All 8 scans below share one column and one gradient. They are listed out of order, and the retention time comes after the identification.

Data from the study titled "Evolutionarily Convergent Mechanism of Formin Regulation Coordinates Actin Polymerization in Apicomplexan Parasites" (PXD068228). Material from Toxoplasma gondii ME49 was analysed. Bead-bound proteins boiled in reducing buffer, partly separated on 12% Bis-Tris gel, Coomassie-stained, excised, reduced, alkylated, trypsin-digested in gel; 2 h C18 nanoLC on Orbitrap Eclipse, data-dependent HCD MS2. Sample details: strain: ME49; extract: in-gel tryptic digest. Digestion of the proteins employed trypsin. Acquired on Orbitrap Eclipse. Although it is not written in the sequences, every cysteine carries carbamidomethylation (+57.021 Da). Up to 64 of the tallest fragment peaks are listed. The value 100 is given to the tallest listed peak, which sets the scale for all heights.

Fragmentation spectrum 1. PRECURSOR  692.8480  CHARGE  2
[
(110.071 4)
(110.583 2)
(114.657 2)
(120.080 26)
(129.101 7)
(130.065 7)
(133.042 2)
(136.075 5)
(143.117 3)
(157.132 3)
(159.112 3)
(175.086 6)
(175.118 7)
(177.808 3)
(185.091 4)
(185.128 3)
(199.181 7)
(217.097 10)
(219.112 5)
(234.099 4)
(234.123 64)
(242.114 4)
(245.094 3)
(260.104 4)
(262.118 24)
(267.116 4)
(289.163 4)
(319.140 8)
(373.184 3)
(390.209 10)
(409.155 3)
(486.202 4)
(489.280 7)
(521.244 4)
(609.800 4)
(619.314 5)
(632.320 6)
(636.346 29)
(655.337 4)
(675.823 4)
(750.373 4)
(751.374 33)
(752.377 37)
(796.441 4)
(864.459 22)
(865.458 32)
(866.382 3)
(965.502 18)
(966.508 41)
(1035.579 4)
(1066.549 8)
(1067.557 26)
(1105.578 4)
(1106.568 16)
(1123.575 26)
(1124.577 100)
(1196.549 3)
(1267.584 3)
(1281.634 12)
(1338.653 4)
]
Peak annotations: 120.080 -> imm. F, 175.118 -> y1, 234.123 -> a2, 245.094 -> b2-17, 262.118 -> b2, 289.163 -> y2, 319.140 -> b3, 373.184 -> y3-17, 390.209 -> y3, 489.280 -> y4, 619.314 -> y5-17, 636.346 -> y5, 751.374 -> y6, 864.459 -> y7, 965.502 -> y8, 1066.549 -> y9, 1123.575 -> y10
Proposed peptide: NFGTTLDFVTNR, 0.99
tR = 76.3 min

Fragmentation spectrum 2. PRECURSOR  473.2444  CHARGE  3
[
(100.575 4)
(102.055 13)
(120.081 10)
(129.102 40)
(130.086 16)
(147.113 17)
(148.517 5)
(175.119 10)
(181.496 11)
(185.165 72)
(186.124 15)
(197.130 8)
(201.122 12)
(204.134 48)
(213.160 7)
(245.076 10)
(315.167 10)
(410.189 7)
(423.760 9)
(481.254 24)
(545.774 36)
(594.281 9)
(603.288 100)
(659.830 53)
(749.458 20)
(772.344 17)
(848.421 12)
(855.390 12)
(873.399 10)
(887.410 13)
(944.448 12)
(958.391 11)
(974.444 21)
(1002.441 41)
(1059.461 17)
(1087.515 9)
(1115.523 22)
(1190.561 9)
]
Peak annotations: 102.055 -> imm. E, 129.102 -> y1-18, 130.086 -> y1-17, 147.113 -> y1, 185.165 -> a2, 186.124 -> y2-18, 204.134 -> y2, 213.160 -> b2, 245.076 -> DE internal, 315.167 -> y3-18, 481.254 -> y8^2, 545.774 -> y9^2, 594.281 -> y10-18^2, 603.288 -> y10^2, 659.830 -> y11^2, 848.421 -> y7
Proposed peptide: VIDELREETEGK, 0.99
tR = 32.5 min

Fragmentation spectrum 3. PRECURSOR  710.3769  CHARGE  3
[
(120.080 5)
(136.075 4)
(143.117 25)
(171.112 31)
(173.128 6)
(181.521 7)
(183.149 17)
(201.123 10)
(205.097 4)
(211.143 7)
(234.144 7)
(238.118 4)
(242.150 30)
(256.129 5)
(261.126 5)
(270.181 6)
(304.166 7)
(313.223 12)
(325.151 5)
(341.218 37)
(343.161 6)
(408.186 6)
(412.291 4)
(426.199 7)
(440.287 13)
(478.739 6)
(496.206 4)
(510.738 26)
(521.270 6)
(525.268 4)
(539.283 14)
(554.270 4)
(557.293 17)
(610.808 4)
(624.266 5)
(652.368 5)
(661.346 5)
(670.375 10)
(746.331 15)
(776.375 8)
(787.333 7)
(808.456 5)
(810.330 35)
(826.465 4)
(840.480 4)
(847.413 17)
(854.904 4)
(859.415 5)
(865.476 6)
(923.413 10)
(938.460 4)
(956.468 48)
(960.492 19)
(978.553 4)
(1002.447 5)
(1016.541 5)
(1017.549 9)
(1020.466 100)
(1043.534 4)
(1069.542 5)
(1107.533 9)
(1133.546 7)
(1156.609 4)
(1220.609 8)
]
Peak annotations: 143.117 -> a2, 171.112 -> b2, 183.149 -> IP-28 internal, 211.143 -> IP internal, 234.144 -> y2, 238.118 -> PSA-18 internal, 242.150 -> b3, 256.129 -> PSA internal, 270.181 -> VAV internal, 313.223 -> a4, 341.218 -> b4, 343.161 -> PSAS internal, 412.291 -> a5, 440.287 -> b5, 478.739 -> y9-64^2, 496.206 -> y4, 510.738 -> y9^2, 525.268 -> PIGEQ internal, 557.293 -> PSASTL internal, 624.266 -> y5, 746.331 -> y7-64, 810.330 -> y7, 859.415 -> y8-64, 865.476 -> b10-18, 923.413 -> y8, 956.468 -> y9-64, 978.553 -> b11-18, 1002.447 -> y9-18, 1020.466 -> y9, 1133.546 -> y10
Proposed peptide: AVAVVPSASTLIPIGEQM(+15.99)DSK, 0.99
tR = 85.0 min

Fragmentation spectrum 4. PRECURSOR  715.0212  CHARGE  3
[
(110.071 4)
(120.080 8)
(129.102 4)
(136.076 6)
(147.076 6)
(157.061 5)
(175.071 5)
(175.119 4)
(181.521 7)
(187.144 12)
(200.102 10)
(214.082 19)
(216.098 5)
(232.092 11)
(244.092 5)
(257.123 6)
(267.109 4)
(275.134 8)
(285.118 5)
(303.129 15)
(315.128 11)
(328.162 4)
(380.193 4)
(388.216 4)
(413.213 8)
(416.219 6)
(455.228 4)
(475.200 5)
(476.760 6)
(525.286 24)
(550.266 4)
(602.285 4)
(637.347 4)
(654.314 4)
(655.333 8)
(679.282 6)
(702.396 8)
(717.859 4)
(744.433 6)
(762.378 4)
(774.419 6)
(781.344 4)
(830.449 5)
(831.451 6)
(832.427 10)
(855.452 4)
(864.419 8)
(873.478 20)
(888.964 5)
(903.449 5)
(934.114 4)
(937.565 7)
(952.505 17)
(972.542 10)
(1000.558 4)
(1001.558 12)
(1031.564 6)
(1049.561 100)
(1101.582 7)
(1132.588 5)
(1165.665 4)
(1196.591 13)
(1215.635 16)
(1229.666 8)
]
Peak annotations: 110.071 -> imm. H, 120.080 -> imm. F, 129.102 -> y1-18, 147.076 -> a2, 157.061 -> b2-18, 175.071 -> b2, 200.102 -> AQ internal, 214.082 -> b3-18, 216.098 -> SGA internal, 232.092 -> b3, 257.123 -> QQ internal, 267.109 -> HE internal, 275.134 -> a4, 285.118 -> b4-18, 303.129 -> b4, 328.162 -> AQQ internal, 380.193 -> ELH internal, 388.216 -> a5, 413.213 -> y3, 416.219 -> b5, 455.228 -> b6-18, 476.760 -> y8^2, 525.286 -> y9^2, 602.285 -> b7-18, 654.314 -> y11-17^2, 655.333 -> y5, 717.859 -> y12-18^2, 762.378 -> y13^2, 832.427 -> y15-64^2, 855.452 -> y7, 864.419 -> y15^2, 952.505 -> y8, 1049.561 -> y9, 1196.591 -> y10
Proposed peptide: SSGALGFAQQM(+15.99)PPTVELHEK, 0.99
tR = 62.0 min

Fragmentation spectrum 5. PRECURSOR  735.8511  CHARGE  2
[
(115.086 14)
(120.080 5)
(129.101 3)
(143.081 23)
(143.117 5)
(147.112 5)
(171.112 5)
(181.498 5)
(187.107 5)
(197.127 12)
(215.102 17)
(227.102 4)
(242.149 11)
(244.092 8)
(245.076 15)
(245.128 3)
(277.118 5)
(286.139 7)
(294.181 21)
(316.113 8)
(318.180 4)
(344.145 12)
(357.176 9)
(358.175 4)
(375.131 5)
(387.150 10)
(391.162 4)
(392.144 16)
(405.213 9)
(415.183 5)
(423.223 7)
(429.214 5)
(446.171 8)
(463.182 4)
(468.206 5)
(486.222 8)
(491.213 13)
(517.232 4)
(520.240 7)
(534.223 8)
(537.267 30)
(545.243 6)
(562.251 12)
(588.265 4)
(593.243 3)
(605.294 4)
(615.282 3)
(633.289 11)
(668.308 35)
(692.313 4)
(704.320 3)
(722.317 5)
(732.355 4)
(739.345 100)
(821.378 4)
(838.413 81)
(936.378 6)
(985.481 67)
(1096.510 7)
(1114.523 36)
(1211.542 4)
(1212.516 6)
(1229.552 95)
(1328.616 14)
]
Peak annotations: 115.086 -> a2, 120.080 -> imm. F, 129.101 -> y1-18, 143.081 -> b2, 143.117 -> AV-28 internal, 147.112 -> y1, 171.112 -> AV internal, 187.107 -> VD-28 internal, 215.102 -> VD internal, 242.149 -> b3, 244.092 -> NE internal, 245.076 -> DE internal, 277.118 -> EF internal, 286.139 -> AVD internal, 294.181 -> y2, 318.180 -> FVA internal, 344.145 -> VDE internal, 357.176 -> b4, 375.131 -> MNE internal, 391.162 -> NEF internal, 392.144 -> DEF internal, 405.213 -> y3-18, 415.183 -> AVDE internal, 423.223 -> y3, 446.171 -> AMNE internal, 468.206 -> b5-18, 486.222 -> b5, 491.213 -> VDEF internal, 520.240 -> y4-17, 537.267 -> y4, 605.294 -> a6, 615.282 -> y10^2, 633.289 -> b6, 668.308 -> y5, 722.317 -> y6-17, 732.355 -> b7, 739.345 -> y6, 821.378 -> y7-17, 838.413 -> y7, 985.481 -> y8, 1096.510 -> y9-18, 1114.523 -> y9, 1211.542 -> y10-18, 1212.516 -> y10-17, 1229.552 -> y10, 1328.616 -> y11
Proposed peptide: AAVDEFVAMNEFK, 0.99
tR = 81.1 min

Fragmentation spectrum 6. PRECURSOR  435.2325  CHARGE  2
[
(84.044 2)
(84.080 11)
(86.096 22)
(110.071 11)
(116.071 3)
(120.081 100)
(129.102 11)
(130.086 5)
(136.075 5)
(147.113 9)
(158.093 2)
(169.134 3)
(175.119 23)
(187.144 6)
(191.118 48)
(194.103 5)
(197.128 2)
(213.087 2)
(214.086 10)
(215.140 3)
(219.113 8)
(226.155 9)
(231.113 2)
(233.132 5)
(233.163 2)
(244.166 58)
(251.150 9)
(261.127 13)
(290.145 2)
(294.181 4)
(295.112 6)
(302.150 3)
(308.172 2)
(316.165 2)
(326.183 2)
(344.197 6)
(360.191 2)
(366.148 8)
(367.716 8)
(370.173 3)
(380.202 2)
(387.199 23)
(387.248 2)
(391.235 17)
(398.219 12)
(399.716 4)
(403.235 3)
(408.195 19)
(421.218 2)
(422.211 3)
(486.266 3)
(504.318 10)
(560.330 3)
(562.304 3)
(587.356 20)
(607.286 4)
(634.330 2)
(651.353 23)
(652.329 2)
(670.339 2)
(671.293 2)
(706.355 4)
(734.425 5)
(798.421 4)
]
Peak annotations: 84.080 -> imm. K-17, 86.096 -> imm. L/I, 120.081 -> imm. F, 129.102 -> y1-18, 130.086 -> y1-17, 147.113 -> y1, 191.118 -> a2, 219.113 -> b2, 226.155 -> y2-18, 233.132 -> M(+15.99)L-28 internal, 244.166 -> y2, 261.127 -> M(+15.99)L internal, 294.181 -> y5-64^2, 295.112 -> FM(+15.99) internal, 302.150 -> b3-64, 326.183 -> y5^2, 366.148 -> b3, 367.716 -> y6-64^2, 391.235 -> y3, 399.716 -> y6^2, 403.235 -> precursor-64^2, 408.195 -> FM(+15.99)L internal, 504.318 -> y4, 562.304 -> b5-64, 587.356 -> y5-64, 634.330 -> y5-17, 651.353 -> y5, 734.425 -> y6-64, 798.421 -> y6
Proposed peptide: AFM(+15.99)LFPK, 0.99
tR = 64.9 min

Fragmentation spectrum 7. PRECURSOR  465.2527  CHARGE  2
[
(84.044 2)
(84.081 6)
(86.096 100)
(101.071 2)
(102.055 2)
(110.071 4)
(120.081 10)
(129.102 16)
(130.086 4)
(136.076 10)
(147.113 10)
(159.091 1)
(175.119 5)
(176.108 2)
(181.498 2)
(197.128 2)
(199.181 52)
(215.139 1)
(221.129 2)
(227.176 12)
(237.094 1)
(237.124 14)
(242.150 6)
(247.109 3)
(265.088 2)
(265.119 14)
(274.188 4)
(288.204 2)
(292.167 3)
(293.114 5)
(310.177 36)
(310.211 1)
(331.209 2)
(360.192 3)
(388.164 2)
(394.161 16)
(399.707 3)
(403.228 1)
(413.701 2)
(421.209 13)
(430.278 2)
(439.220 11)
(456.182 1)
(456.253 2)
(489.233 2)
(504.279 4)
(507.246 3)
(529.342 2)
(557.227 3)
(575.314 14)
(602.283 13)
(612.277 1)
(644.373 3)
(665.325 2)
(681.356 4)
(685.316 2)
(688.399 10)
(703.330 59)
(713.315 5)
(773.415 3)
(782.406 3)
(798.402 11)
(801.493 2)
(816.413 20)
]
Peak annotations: 84.044 -> imm. E-18, 84.081 -> imm. K-17, 86.096 -> imm. L/I, 102.055 -> imm. E, 129.102 -> y1-18, 130.086 -> y1-17, 136.076 -> imm. Y, 147.113 -> y1, 197.128 -> LT-18 internal, 199.181 -> a2, 215.139 -> LT internal, 227.176 -> b2, 237.124 -> TY-28 internal, 247.109 -> TY-18 internal, 265.119 -> TY internal, 292.167 -> y2-18, 293.114 -> YE internal, 310.177 -> y2, 310.211 -> b3-18, 394.161 -> TYE internal, 399.707 -> y6-18^2, 421.209 -> y3-18, 439.220 -> y3, 456.253 -> precursor-18^2, 507.246 -> LTYE internal, 557.227 -> TYEY internal, 602.283 -> y4, 685.316 -> y5-18, 703.330 -> y5, 798.402 -> y6-18, 816.413 -> y6
Proposed peptide: LLTYEYK, 0.99
Likely co-fragmented peptide: GALLATEVR (2+, m/z 465.27): 175.119 -> y1, 242.150 -> b3, 274.188 -> y2, 403.228 -> y3, 504.279 -> y4, 575.314 -> y5, 688.399 -> y6
tR = 38.8 min

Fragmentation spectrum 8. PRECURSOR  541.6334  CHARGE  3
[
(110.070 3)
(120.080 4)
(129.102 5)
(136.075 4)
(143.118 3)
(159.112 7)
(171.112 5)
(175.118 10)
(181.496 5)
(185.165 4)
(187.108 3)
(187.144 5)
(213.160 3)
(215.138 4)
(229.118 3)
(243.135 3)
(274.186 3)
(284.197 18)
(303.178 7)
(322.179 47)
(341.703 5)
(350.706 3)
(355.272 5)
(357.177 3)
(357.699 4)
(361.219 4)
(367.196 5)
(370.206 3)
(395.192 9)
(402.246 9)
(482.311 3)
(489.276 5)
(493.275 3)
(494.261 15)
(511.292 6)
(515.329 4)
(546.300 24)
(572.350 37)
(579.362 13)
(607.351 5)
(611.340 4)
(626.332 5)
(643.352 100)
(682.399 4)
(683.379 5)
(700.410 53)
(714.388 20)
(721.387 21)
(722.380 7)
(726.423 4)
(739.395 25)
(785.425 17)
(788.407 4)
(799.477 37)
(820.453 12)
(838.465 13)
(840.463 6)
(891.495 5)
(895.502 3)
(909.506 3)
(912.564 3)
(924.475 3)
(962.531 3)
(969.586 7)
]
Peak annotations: 143.118 -> VA-28 internal, 159.112 -> SV-28 internal, 171.112 -> VA internal, 175.118 -> y1, 185.165 -> VL-28 internal, 187.108 -> SV internal, 213.160 -> VL internal, 229.118 -> LD internal, 274.186 -> y2, 322.179 -> y6^2, 357.177 -> DVAA internal, 357.699 -> y7^2, 361.219 -> y3, 395.192 -> b4-17, 489.276 -> y4, 493.275 -> b5-18, 494.261 -> b5-17, 511.292 -> b5, 546.300 -> y5, 607.351 -> b6-17, 611.340 -> PSVVLD internal, 626.332 -> y6-17, 643.352 -> y6, 714.388 -> y7, 721.387 -> b7-18, 722.380 -> b7-17, 739.395 -> b7, 785.425 -> y8, 820.453 -> b8-18, 838.465 -> b8, 891.495 -> b9-18, 909.506 -> b9, 962.531 -> b10-18
Proposed peptide: QPSVVLDVAAPGQSVR, 0.99
tR = 65.8 min